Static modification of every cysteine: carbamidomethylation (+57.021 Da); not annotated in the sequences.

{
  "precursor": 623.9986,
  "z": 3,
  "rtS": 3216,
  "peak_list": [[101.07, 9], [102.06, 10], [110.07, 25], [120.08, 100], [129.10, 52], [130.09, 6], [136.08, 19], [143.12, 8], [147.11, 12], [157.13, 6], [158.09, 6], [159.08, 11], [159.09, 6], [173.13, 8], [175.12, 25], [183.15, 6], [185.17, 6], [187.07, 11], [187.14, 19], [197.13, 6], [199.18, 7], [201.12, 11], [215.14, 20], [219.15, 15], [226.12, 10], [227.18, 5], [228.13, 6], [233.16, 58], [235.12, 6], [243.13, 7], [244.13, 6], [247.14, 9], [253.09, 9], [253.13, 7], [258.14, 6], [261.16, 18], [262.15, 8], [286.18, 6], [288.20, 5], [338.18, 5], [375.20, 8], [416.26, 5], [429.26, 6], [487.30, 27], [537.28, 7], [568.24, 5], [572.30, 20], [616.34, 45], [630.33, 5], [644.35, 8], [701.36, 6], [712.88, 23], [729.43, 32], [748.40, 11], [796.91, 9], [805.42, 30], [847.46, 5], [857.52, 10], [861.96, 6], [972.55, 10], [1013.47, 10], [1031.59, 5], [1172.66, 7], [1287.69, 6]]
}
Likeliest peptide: FLNAHDSIDKLEAQLR
Reliability: confident
Other candidates: none close
Modified residues: none | Molecular formula: C82H132N24O26 | Precursor mass error: -0.3 ppm | Explained intensity: 66% | Bonds covered: 14 of 15 | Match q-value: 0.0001 | Measured neutral mass: 1868.974 Da
Peak identities:
101.07: immonium Q
102.06: immonium E
110.07: immonium H
120.08: immonium F
158.09: y1-17
173.13: internal SI-28
175.12: y1
201.12: internal SI
215.14: internal LE-28
228.13: internal LN
233.16: a2
243.13: internal LE
244.13: internal DK
253.09: internal HD
261.16: b2
288.20: y2
375.20: b3
416.26: y3
429.26: y7^2
487.30: y4
537.28: y14^3
616.34: y5
644.35: y11^2
712.88: y12^2
729.43: y6
748.40: y13^2
796.91: y14-17^2
805.42: y14^2
857.52: y7
861.96: y15^2
972.55: y8
1013.47: b9
1172.66: y10
1287.69: y11

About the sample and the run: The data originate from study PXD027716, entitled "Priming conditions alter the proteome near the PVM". The specimen is from Mus musculus. Experimental condition: strain: T. gondii ME49 expressing GFP and luciferase; material: bone marrow-derived dendritic cells; treatment: Toxoplasma gondii infection; time: 2 h post-infection. Digested with trypsin. Fragmentation was carried out by HCD, with Q Exactive HF as the instrument.